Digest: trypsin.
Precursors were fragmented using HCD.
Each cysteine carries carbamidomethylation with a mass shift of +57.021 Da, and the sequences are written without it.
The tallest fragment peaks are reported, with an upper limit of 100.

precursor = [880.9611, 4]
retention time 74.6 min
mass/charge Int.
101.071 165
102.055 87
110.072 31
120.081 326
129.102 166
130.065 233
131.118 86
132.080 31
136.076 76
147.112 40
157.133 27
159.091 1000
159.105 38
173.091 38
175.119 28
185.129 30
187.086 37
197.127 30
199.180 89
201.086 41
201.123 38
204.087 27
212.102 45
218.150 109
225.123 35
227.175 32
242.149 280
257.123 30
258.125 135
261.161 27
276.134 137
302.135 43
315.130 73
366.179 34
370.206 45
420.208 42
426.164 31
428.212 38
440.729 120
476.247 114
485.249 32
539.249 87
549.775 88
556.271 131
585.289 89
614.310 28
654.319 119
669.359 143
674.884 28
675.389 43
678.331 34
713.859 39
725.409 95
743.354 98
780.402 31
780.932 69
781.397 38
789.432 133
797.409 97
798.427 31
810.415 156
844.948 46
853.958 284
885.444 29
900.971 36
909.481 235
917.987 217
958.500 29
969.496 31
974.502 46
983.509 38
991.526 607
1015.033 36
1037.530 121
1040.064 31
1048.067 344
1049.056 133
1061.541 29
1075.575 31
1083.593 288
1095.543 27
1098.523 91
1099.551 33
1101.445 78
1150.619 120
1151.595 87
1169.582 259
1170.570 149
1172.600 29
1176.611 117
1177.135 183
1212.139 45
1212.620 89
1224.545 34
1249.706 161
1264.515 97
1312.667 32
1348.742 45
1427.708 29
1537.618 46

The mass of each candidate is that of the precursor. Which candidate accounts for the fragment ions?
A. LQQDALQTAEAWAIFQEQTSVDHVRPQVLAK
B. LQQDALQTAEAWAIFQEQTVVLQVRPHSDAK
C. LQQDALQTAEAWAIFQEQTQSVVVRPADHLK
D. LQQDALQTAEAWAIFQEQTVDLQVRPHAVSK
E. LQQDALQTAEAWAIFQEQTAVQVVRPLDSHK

Answer: B
The matched b and y ions number 20 for A, 27 for B, 19 for C, 20 for D and 19 for E.

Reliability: firm, 99%
Labelled peaks:
* 101.071 = immonium Q
* 102.055 = immonium E
* 110.072 = immonium H
* 120.081 = immonium F
* 129.102 = y1-H2O
* 147.112 = y1
* 157.133 = AL-CO internal
* 159.091 = immonium W
* 173.091 = TA internal
* 185.129 = AL internal
* 201.086 = AE internal
* 201.123 = y2-NH3
* 218.150 = y2
* 225.123 = b2-NH3
* 242.149 = b2
* 257.123 = QQ internal
* 261.161 = IF internal
* 276.134 = FQ internal
* 302.135 = TAE internal
* 315.130 = QDA internal
* 370.206 = b3
* 420.208 = y4
* 428.212 = QDAL internal
* 539.249 = b5-NH3
* 556.271 = b5
* 654.319 = y6
* 669.359 = b6
* 674.884 = y12++
* 675.389 = y12++ iso1
* 725.409 = y13++
* 780.932 = y14-NH3++
* 789.432 = y14++
* 797.409 = b7
* 810.415 = y7
* 844.948 = y15-H2O++
* 853.958 = y15++
* 909.481 = y8
* 917.987 = y16++
* 969.496 = b9
* 991.526 = y17++
* 1037.530 = y9
* 1048.067 = y18++
* 1083.593 = y19++
* 1098.523 = b10
* 1150.619 = y10
* 1169.582 = b11
* 1176.611 = y20++
* 1212.139 = y21++
* 1249.706 = y11